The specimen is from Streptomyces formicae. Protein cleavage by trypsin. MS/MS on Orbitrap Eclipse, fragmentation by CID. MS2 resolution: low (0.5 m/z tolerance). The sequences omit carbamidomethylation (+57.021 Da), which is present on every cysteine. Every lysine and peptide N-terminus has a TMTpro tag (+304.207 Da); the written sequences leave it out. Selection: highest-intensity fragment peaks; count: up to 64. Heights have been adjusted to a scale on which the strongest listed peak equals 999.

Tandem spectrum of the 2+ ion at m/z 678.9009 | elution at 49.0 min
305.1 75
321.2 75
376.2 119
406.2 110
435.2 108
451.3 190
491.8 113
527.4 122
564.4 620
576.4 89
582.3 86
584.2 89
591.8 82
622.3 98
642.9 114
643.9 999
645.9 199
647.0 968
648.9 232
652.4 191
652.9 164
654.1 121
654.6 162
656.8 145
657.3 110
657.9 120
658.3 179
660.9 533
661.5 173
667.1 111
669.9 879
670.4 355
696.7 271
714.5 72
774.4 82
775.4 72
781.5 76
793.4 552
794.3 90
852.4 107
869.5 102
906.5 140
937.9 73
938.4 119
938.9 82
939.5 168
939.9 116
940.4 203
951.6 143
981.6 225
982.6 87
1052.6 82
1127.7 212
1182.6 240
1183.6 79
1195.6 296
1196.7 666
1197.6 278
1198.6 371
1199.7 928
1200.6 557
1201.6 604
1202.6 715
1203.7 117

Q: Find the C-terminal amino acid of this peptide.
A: Lysine, written K.

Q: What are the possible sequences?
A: ASTNDLK
Certainty: 0.90

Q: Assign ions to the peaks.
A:
376.2 b1
435.2 a2
451.3 y1
564.4 y2
669.9 prec-H2O++
793.4 y4 or b5
906.5 b6
981.6 y6
982.6 y6 isotope

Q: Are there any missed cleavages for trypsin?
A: It has none.

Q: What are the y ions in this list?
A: y1, y2 and y6.

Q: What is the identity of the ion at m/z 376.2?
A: The peak at m/z 376.2 is assigned to b1, which represents the first residue (A), charge 1+.